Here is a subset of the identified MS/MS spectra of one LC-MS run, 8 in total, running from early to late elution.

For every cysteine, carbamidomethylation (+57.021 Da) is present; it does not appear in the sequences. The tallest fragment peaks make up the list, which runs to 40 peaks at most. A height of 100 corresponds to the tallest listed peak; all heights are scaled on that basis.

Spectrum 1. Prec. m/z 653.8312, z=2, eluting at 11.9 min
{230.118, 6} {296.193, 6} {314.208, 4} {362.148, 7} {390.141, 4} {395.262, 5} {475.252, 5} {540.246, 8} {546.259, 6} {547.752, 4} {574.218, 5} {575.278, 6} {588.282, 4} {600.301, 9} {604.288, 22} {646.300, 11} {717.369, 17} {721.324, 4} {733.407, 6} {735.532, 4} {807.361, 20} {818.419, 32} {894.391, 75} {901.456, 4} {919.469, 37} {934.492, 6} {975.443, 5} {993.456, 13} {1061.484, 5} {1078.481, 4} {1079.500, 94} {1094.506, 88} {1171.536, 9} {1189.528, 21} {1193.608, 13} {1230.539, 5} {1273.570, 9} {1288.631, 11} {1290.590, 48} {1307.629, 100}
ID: IVTVSSSSHFDK
ID confidence: fairly high
Alternative assignments: none found
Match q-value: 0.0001; Order not shown by the fragments: I1-V2, H9-K12
Labelled peaks: 296.19 b3-H2O | 314.21 b3 | 395.26 b4-H2O | 546.26 y4 | 547.75 y10++ | 588.28 y11-H2O++ | 807.36 y7 | 894.39 y8 | 975.44 y9-H2O | 993.46 y9 | 1094.51 y10
Further peaks fit a co-eluting peptide: TQCTTLEDNVK (2+, m/z 654.80): 390.14 b3 | 475.25 y4 | 604.29 y5 | 717.37 y6 | 818.42 y7 | 919.47 y8 | 1079.50 y9

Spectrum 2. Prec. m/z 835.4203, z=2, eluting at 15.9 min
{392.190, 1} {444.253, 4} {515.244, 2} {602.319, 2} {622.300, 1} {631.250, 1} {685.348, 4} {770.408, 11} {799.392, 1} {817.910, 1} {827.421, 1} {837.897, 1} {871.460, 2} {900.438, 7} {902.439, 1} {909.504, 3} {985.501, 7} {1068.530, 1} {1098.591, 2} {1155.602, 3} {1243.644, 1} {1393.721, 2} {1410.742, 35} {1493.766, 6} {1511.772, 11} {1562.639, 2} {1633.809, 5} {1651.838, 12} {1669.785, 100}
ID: ASTPASGINTPASAPTAR
ID confidence: high
Alternative assignments: none found
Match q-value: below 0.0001; Order not shown by the fragments: A1-S2, P4-S6, P11-A12, S13-A14, P15-R18
Labelled peaks: 444.25 y4 | 515.24 b6 | 602.32 y6 | 685.35 b8 | 770.41 y8 | 799.39 b9 | 871.46 y9 | 900.44 b10 | 985.50 y10 | 1068.53 b12 | 1098.59 y11 | 1155.60 y12 | 1393.72 y15-NH3 | 1410.74 y15 | 1493.77 y16-H2O | 1511.77 y16

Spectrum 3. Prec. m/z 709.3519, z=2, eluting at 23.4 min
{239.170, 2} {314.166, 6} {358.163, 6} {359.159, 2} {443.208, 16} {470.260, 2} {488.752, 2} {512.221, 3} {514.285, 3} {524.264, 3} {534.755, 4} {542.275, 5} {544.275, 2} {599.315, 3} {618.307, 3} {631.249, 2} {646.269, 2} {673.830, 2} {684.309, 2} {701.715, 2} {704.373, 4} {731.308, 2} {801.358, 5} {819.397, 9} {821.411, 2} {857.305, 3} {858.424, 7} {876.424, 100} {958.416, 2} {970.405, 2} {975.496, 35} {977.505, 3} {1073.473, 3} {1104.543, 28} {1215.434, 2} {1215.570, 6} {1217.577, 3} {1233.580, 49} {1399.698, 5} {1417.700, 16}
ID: AIEEVGDSEELVK
ID confidence: high
Alternative assignments: none found
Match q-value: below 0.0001; Order not shown by the fragments: E9-K13
Labelled peaks: 314.17 b3 | 443.21 b4 | 514.29 a5 | 524.26 b5-H2O | 542.28 b5 | 599.32 b6 | 673.83 y12++ | 704.37 y6 | 801.36 b8 | 819.40 y7 | 858.42 y8-H2O | 876.42 y8 | 975.50 y9 | 1104.54 y10 | 1215.57 y11-H2O | 1233.58 y11 | 1417.70 parent

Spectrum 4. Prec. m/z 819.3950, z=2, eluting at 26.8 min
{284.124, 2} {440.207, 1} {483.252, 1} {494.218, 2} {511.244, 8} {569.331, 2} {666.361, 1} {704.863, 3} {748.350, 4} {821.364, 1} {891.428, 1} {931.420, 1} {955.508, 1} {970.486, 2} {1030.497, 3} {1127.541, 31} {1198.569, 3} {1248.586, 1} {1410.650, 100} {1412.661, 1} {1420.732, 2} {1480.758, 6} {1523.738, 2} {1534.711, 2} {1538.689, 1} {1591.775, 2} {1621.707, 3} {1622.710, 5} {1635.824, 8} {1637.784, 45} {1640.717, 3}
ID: NLPDAPPNAPWGSSSK
ID confidence: fairly high
Alternative assignments: none found
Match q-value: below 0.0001; Order not shown by the fragments: P3-D4, P7-A9, P10-K16
Labelled peaks: 440.21 b4 | 483.25 a5 | 494.22 b5-NH3 | 511.24 b5 | 748.35 y7 | 1030.50 y10 | 1127.54 y11 | 1198.57 y12 | 1410.65 y14 | 1523.74 y15

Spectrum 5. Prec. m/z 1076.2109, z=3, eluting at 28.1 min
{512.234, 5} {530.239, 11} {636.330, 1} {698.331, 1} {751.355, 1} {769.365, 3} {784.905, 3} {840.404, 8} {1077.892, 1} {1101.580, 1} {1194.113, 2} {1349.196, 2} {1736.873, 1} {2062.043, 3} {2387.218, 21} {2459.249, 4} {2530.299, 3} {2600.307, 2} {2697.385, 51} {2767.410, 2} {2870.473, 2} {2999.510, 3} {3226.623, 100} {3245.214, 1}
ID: VEETAPAAAPVEPVEPAPVAAEPATEAVKEEK
ID confidence: fairly high
Alternative assignments: none found
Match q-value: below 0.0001; Order not shown by the fragments: V1-A5, P10-E12, P13-E15, P16-A17, P18-E22, P23-K32
Labelled peaks: 512.23 b5-H2O | 530.24 b5 | 698.33 b7 | 751.36 b8-H2O | 769.37 b8 | 784.91 y15++ | 840.40 b9 | 1101.58 y10 | 1194.11 y23++ | 1349.20 y27++ | 1736.87 y17 | 2062.04 y20 | 2387.22 y23 | 2600.31 y26 | 2697.39 y27 | 3226.62 parent

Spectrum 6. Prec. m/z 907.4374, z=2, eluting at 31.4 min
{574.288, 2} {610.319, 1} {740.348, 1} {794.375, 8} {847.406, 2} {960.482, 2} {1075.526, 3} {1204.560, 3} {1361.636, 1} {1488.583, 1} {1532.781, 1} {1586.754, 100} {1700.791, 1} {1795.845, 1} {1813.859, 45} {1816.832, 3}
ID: NIPEGVEDICIGDGVAR
ID confidence: fairly high
Alternative assignments: none found
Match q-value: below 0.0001; Order not shown by the fragments: N1-I2, P3-V6, C10-I11, G12-R17
Labelled peaks: 574.29 y6 | 610.32 b6 | 847.41 y8 | 960.48 y9 | 1075.53 y10 | 1204.56 y11 | 1586.75 y15

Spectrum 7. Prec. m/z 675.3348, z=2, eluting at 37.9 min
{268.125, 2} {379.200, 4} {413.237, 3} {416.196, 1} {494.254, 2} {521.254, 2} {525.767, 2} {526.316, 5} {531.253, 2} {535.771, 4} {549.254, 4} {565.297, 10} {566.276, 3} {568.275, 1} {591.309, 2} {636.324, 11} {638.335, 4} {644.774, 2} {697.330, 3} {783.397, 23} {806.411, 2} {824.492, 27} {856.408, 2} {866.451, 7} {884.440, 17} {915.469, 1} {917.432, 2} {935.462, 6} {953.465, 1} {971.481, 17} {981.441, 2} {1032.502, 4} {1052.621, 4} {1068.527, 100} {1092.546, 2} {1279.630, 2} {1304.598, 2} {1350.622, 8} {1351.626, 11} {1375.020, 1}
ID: (-17.03)-QGIPSTFAAEFAK
ID confidence: high
Alternative assignments: none found
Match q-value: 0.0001; Order not shown by the fragments: Q1-G2, E10-K13
Labelled peaks: 379.20 b4 | 494.25 y4 | 525.77 y10-H2O++ | 549.25 b6-H2O | 565.30 y5 | 591.31 y11++ | 636.32 y6 | 697.33 b7-NH3 | 783.40 y7 | 856.41 b9 | 866.45 y8-H2O | 884.44 y8 | 953.47 y9-H2O | 971.48 y9 | 1068.53 y10

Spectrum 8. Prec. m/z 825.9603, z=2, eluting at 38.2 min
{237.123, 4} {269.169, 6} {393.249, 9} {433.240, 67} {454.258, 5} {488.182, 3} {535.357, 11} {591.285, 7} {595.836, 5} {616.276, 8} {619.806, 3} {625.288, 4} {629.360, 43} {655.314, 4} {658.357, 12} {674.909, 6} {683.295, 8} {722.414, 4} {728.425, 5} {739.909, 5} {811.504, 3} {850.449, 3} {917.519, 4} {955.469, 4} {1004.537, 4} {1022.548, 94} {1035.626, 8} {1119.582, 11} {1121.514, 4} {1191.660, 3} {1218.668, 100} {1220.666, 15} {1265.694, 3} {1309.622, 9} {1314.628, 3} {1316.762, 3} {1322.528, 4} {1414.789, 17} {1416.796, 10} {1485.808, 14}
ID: TAEADKPLPVPVPVAF
ID confidence: high
Alternative assignments: none found
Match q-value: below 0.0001; Order not shown by the fragments: T1-A2, E3-K6, P7-P9
Labelled peaks: 237.12 y2 | 393.25 PVPV internal | 433.24 y4 | 616.28 b6 | 629.36 y6 | 658.36 b13++ | 728.43 y7 | 739.91 y14++ | 1004.54 b10-H2O | 1022.55 b10 | 1035.63 y10 | 1119.58 b11 | 1218.67 b12 | 1414.79 b14 | 1485.81 b15

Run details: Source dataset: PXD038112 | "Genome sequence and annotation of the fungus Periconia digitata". Derived from Periconia digitata. Proteomic data were generated to support genome annotation of the fungus Periconia digitata, grown in several liquid media. Mycelium proteins were extracted sequentially with different buffers and analysed by LC-MS/MS. Sample conditions: strain: Y3 (CNCM I-4278); material: mycelium. The protease used was trypsin. The instrument used was timsTOF Pro.